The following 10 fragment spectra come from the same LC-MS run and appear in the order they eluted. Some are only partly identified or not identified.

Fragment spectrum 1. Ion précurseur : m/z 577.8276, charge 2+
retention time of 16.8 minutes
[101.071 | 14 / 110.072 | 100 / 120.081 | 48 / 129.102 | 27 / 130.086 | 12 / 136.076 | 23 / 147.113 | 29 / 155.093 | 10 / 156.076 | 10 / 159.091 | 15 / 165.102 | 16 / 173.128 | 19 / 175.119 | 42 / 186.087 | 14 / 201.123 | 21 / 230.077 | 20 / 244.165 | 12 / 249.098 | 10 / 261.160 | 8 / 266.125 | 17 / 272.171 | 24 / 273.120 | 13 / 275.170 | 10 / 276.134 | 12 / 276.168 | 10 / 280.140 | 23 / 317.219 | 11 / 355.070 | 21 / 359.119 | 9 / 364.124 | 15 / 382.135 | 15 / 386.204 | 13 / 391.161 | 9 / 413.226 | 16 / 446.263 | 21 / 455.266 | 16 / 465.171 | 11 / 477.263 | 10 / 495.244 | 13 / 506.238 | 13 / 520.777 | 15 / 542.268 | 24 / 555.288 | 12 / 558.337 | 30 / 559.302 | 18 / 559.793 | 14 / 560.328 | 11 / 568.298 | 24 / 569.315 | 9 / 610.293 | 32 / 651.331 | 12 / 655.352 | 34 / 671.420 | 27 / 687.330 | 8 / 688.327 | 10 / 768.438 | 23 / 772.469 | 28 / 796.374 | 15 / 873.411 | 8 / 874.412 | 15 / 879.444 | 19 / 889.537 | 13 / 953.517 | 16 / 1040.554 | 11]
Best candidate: HQSQIITSLK - 60%
Assigned peaks: 147.11 is y1+ | 889.54 is y8+ | 266.13 is b2+ | 129.10 is y1-H2O+ | 130.09 is y1-NH3+ | 249.10 is b2-NH3+ | 569.32 is prec-NH3++ | 101.07 is imm(Q) | 110.07 is imm(H)

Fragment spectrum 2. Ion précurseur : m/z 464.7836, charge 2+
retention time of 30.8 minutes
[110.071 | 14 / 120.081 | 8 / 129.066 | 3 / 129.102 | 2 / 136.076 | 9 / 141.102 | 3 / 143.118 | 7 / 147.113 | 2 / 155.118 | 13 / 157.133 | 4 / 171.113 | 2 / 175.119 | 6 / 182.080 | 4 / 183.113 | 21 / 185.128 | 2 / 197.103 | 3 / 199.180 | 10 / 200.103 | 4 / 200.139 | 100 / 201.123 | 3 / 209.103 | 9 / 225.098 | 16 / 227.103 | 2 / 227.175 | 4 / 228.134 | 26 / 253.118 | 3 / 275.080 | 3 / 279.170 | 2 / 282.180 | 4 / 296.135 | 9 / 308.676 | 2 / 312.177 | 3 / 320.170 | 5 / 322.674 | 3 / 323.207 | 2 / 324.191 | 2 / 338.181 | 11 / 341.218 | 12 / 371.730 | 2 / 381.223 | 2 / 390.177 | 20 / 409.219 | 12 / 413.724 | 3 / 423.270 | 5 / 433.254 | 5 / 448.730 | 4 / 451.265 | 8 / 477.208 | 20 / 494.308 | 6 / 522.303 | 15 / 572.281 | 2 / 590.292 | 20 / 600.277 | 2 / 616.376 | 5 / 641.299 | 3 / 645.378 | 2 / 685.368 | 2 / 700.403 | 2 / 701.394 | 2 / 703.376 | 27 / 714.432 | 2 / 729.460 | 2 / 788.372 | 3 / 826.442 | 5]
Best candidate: AGALNTLLR - 90%
Molecular formula: C40H73N13O12 | Calculated monoisotopic mass: 927.5502 Da | Error: +2.7 ppm | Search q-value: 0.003 | Stretches of unproven order: A1-G2, N5-L8
Assigned peaks: 175.12 is y1+ | 616.38 is y5+ | 729.46 is y6+ | 129.07 is b2+ | 200.10 is b3+ | 409.22 is b5-H2O+

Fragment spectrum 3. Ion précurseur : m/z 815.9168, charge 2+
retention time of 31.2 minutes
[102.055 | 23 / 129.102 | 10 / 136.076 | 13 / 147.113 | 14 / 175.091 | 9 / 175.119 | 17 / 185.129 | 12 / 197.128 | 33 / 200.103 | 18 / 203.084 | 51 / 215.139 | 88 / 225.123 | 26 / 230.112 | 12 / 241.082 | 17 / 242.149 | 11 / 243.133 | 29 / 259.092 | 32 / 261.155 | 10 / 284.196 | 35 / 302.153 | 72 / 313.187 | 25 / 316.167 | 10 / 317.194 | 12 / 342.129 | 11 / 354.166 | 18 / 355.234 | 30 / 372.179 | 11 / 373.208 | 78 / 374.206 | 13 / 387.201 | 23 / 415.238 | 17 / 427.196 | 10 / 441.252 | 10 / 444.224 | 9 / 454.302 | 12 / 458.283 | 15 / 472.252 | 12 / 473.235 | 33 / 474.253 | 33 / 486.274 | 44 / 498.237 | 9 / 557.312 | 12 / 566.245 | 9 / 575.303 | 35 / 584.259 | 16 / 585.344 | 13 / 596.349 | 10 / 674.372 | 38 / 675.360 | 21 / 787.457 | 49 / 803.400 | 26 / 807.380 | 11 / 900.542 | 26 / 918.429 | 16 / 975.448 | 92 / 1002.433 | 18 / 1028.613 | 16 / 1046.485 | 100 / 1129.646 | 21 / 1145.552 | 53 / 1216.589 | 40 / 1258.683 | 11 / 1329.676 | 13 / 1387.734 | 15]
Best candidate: MAVLAVAGDQSAAEAAR - 99%
Molecular formula: C67H115N21O24S | Calculated monoisotopic mass: 1629.8145 Da | Error: +2.8 ppm | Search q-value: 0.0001 | Stretches of unproven order: M1-A2, Q10-E14
Assigned peaks: 175.12 is y1+ | 317.19 is y3+ | 803.40 is y8+ | 918.43 is y9+ | 975.45 is y10+ | 1046.49 is y11+ | 1145.55 is y12+ | 1216.59 is y13+ | 1329.68 is y14+ | 203.08 is b2+ | 302.15 is b3+ | 415.24 is b4+ | 486.27 is b5+ | 585.34 is b6+ | 175.09 is a2+ | 458.28 is a5+ | 230.11 is int SAA | 242.15 is int AVA | 284.20 is int AVL | 355.23 is int AVLA | 102.06 is imm(E)
Probably mixed in: EIEETQIIVTTPEK (2+), giving 147.11 is y1+ | 243.13 is b2+ | 372.18 is b3+ | 373.21 is y3+ | 474.25 is y4+ | 575.30 is y5+ | 674.37 is y6+ | 787.46 is y7+ | 900.54 is y8+ | 1129.65 is y10+ | 1258.68 is y11+ | 1387.73 is y12+

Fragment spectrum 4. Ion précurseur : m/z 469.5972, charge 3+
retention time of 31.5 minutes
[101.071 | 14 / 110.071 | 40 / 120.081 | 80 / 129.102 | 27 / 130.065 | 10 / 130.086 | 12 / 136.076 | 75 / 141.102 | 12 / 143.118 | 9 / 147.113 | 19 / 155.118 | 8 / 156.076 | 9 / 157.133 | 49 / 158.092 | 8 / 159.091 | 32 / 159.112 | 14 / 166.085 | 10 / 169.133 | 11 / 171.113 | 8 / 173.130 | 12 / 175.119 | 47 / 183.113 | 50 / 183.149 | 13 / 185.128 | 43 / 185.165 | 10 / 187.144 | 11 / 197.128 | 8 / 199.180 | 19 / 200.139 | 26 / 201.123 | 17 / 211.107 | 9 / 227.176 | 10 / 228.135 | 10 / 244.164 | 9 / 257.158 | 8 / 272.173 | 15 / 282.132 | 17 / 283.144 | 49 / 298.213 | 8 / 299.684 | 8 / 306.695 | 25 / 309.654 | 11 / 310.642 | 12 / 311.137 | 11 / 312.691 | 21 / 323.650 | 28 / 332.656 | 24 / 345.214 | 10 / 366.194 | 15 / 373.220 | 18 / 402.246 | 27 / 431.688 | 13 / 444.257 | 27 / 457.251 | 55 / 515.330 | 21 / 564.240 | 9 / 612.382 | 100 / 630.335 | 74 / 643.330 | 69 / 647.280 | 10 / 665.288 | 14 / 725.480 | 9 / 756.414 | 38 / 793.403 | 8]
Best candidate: QVTDHTLPLNLR - 99%
Molecular formula: C61H103N19O19 | Calculated monoisotopic mass: 1405.7678 Da | Error: +1.4 ppm | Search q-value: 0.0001 | Stretches of unproven order: Q1-V2, T3-L7, N10-L11
Assigned peaks: 175.12 is y1+ | 402.25 is y3+ | 515.33 is y4+ | 612.38 is y5+ | 306.70 is y5++ | 228.14 is b2+ | 158.09 is y1-NH3+ | 211.11 is b2-NH3+ | 564.24 is b5-NH3+ | 282.13 is b5-H2O++ | 665.29 is b6-NH3+ | 332.66 is b6-H2O++ | 101.07 is a1+ | 200.14 is a2+ | 110.07 is imm(H)

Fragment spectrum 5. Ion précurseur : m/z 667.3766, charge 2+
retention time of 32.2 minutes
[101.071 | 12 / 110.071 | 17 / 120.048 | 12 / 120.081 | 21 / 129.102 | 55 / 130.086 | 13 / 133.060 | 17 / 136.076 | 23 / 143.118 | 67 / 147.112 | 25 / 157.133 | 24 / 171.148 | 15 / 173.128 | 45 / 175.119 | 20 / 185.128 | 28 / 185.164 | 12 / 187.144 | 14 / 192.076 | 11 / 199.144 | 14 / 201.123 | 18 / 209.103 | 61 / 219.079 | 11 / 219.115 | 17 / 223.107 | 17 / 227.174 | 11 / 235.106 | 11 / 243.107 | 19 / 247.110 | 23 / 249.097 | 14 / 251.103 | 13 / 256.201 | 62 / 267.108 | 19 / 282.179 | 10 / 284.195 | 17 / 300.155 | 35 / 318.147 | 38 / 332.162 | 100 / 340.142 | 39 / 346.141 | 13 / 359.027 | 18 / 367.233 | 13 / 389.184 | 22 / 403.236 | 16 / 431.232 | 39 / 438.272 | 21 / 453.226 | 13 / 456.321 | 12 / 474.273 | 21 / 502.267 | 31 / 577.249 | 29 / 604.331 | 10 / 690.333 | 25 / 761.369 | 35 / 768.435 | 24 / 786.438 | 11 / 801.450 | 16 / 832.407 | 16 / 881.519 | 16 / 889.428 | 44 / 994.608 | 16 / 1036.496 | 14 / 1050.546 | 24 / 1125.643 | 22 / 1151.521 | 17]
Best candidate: AHMLLSGAAPLPR - 90%
Molecular formula: C59H100N18O15S | Calculated monoisotopic mass: 1332.7336 Da | Error: +3.8 ppm | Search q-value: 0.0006 | Stretches of unproven order: A1-H2, S6-P12
Assigned peaks: 175.12 is y1+ | 768.44 is y8+ | 881.52 is y9+ | 994.61 is y10+ | 1125.64 is y11+ | 209.10 is b2+ | 340.14 is b3+ | 453.23 is b4+ | 110.07 is imm(H)

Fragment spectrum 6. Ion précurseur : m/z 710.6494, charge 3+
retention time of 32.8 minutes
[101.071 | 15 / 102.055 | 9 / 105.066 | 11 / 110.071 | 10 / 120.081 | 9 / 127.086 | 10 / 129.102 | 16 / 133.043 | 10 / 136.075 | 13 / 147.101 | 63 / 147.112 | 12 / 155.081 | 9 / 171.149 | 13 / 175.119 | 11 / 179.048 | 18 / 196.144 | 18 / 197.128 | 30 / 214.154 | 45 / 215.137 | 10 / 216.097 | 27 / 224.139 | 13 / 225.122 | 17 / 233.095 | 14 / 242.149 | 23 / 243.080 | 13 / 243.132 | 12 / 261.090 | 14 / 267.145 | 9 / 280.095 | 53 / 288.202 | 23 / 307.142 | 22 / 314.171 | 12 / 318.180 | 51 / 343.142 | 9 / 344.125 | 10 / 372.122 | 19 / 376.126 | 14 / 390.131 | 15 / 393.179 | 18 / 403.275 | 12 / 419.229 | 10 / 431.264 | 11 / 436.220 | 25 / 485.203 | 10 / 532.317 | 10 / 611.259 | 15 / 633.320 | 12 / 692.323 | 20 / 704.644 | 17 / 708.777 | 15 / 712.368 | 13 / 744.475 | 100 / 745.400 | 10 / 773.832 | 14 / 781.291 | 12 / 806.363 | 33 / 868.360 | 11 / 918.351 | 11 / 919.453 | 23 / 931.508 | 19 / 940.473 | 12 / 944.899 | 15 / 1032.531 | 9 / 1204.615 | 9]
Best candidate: QLGPGMIQQMQHAC(+57.02)NEC(+57.02)K - 90%
Molecular formula: C85H140N28O28S4 | Calculated monoisotopic mass: 2128.9275 Da | Error: -0.5 ppm | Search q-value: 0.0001 | Stretches of unproven order: Q1-L2, P4-M6, I7-Q11, A13-E16
Assigned peaks: 147.11 is y1+ | 307.14 is y2+ | 781.29 is y6+ | 918.35 is y7+ | 773.83 is y12++ | 611.26 is y15+++ | 944.90 is y16++ | 242.15 is b2+ | 129.10 is y1-H2O+ | 708.78 is y11-NH3++ | 224.14 is b2-H2O+ | 225.12 is b2-NH3+ | 436.22 is b5-NH3+ | 101.07 is a1+ | 214.15 is a2+ | 704.64 is prec-H2O+++ | 343.14 is int GPGM | 102.06 is imm(E) | 110.07 is imm(H) | 133.04 is imm(C(cam))

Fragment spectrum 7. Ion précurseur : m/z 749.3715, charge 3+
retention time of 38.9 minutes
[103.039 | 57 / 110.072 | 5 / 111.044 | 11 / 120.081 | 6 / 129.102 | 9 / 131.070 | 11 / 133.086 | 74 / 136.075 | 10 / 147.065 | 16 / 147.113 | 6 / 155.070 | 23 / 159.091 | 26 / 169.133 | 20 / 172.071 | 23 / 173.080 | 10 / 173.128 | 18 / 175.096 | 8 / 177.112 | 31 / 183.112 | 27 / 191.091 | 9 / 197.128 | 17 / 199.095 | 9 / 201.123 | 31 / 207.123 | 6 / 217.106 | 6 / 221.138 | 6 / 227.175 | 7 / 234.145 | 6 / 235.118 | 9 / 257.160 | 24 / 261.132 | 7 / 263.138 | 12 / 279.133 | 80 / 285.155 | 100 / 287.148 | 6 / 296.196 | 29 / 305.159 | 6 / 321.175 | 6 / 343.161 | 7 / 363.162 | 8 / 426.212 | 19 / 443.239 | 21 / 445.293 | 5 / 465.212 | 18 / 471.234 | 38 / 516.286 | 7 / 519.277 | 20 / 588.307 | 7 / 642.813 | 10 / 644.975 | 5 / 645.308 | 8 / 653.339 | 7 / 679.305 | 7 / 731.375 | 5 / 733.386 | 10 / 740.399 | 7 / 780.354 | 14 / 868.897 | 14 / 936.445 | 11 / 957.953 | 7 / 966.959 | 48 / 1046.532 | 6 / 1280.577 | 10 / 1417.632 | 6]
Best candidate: VTIPVFTAHGTADGVTC(+57.02)PTSSK - 90%
Molecular formula: C97H156N26O33S | Calculated monoisotopic mass: 2245.1049 Da | Error: -5.4 ppm | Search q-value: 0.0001 | Stretches of unproven order: V1-T2, P4-V5, F6-A8, G10-D13, G14-V15, P18-T19
Assigned peaks: 147.11 is y1+ | 234.15 is y2+ | 321.18 is y3+ | 519.28 is y5+ | 679.31 is y6+ | 780.35 is y7+ | 936.45 is y9+ | 1280.58 is y13+ | 1417.63 is y14+ | 868.90 is y17++ | 966.96 is y19++ | 644.98 is y19+++ | 201.12 is b2+ | 129.10 is y1-H2O+ | 957.95 is y19-H2O++ | 183.11 is b2-H2O+ | 296.20 is b3-H2O+ | 173.13 is a2+ | 343.16 is int ADGV | 653.34 is int PVFTAH | 110.07 is imm(H) | 120.08 is imm(F) | 645.31 is y19+++ isotope

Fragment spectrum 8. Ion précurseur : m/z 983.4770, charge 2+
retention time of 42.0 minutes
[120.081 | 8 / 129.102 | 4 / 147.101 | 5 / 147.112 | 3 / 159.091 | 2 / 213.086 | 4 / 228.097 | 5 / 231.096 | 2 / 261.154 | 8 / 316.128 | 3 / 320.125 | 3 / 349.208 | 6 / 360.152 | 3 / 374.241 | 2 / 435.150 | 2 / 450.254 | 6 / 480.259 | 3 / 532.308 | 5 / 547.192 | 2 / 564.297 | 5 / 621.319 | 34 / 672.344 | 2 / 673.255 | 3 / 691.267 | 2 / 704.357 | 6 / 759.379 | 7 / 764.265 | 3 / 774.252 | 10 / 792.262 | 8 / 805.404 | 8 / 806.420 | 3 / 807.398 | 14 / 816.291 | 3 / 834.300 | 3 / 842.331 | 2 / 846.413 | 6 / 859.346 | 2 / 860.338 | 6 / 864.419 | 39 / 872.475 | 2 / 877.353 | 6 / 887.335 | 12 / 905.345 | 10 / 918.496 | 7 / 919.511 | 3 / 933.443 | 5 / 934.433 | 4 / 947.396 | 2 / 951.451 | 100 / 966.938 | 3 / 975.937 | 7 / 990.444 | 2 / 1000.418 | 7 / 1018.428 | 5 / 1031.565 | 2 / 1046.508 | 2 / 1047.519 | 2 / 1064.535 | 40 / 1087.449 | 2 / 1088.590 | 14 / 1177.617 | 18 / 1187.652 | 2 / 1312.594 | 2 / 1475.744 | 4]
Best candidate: ETFGDDNVGLLTGDSAINK - 99%
Molecular formula: C83H132N22O33 | Calculated monoisotopic mass: 1964.9327 Da | Error: +3.4 ppm | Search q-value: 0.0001 | Stretches of unproven order: E1-T2, F3-N7, G13-D14, S15-A16
Assigned peaks: 147.11 is y1+ | 261.15 is y2+ | 374.24 is y3+ | 532.31 is y5+ | 704.36 is y7+ | 805.40 is y8+ | 918.50 is y9+ | 1031.57 is y10+ | 1088.59 is y11+ | 1187.65 is y12+ | 231.10 is b2+ | 129.10 is y1-H2O+ | 213.09 is b2-H2O+ | 360.15 is b3-H2O+ | 860.34 is b8-H2O+ | 120.08 is imm(F)

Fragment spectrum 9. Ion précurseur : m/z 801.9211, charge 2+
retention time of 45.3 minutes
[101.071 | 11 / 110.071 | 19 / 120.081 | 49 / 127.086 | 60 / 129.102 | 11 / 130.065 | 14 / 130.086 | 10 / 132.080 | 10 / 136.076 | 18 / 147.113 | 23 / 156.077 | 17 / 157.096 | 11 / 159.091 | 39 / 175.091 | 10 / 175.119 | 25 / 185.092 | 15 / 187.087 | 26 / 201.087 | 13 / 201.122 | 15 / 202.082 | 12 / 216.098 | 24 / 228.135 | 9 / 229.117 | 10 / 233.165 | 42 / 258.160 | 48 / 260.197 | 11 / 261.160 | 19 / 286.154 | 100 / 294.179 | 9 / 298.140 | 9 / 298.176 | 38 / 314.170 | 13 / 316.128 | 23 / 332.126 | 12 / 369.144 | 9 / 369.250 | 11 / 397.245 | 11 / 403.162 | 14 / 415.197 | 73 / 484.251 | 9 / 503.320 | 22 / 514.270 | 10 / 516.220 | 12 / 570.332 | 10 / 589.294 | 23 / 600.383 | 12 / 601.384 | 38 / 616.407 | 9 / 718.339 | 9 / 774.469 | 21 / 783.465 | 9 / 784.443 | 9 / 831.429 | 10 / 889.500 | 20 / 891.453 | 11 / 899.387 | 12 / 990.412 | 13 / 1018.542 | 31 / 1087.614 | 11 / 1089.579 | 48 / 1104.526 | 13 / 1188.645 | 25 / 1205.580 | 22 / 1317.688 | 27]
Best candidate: VWEVAEDGTIGSVIK - 99%
Molecular formula: C72H115N17O24 | Calculated monoisotopic mass: 1601.8301 Da | Error: -1.5 ppm | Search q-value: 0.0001 | Stretches of unproven order: V1-W2, G8-T9, G11-V13
Assigned peaks: 147.11 is y1+ | 260.20 is y2+ | 503.32 is y5+ | 616.41 is y6+ | 774.47 is y8+ | 889.50 is y9+ | 1018.54 is y10+ | 1089.58 is y11+ | 1188.65 is y12+ | 1317.69 is y13+ | 286.15 is b2+ | 415.20 is b3+ | 514.27 is b4+ | 129.10 is y1-H2O+ | 130.09 is y1-NH3+ | 258.16 is a2+ | 159.09 is imm(W)

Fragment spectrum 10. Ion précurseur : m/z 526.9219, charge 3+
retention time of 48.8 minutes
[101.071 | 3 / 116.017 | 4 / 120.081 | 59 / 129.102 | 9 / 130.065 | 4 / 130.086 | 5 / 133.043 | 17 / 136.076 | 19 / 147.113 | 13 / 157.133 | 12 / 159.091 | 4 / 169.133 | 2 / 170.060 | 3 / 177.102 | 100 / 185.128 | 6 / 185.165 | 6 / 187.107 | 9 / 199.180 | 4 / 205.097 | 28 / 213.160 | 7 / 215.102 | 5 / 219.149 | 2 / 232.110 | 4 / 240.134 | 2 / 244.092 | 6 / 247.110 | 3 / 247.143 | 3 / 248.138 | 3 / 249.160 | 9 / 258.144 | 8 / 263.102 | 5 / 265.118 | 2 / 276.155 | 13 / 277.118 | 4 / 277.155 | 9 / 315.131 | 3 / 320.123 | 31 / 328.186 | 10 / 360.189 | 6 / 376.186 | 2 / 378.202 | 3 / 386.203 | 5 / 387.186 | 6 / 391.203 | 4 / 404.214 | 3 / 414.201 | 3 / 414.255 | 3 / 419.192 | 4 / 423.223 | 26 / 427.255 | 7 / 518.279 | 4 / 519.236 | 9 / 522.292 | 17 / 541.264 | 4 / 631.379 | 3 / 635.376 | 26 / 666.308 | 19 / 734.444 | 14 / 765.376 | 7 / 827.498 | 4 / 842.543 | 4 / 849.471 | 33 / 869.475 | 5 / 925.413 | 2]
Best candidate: YLYTLC(+57.02)VFDQEK - 98%
Molecular formula: C73H107N15O22S | Calculated monoisotopic mass: 1577.7436 Da | Error: +0.2 ppm | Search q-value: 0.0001 | Stretches of unproven order: Y1-L2, Y3-T4
Assigned peaks: 147.11 is y1+ | 276.16 is y2+ | 404.21 is y3+ | 519.24 is y4+ | 666.31 is y5+ | 765.38 is y6+ | 925.41 is y7+ | 277.16 is b2+ | 541.26 is b4+ | 129.10 is y1-H2O+ | 130.09 is y1-NH3+ | 258.14 is y2-H2O+ | 386.20 is y3-H2O+ | 387.19 is y3-NH3+ | 249.16 is a2+ | 360.19 is int LYT-H2O | 378.20 is int LYT | 101.07 is imm(Q) | 120.08 is imm(F) | 133.04 is imm(C(cam)) | 136.08 is imm(Y)
Probably mixed in: GFDVLVFEK (2+), giving 205.10 is b2+ | 320.12 is b3+ | 419.19 is b4+ | 423.22 is y3+ | 522.29 is y4+ | 635.38 is y5+ | 734.44 is y6+ | 849.47 is y7+

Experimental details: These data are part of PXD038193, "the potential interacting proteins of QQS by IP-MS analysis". Material from Arabidopsis thaliana was analysed. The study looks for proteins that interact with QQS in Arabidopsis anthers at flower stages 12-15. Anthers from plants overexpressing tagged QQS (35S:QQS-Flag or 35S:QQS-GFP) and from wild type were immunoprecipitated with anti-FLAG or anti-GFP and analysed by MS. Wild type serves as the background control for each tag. Sample conditions: material: anthers; time: flower stage 12-15; genotype: QQS overexpression (35S:QQS-GFP); extract: anti-GFP immunoprecipitation. Digestion protease: trypsin. These are HCD spectra acquired on LTQ.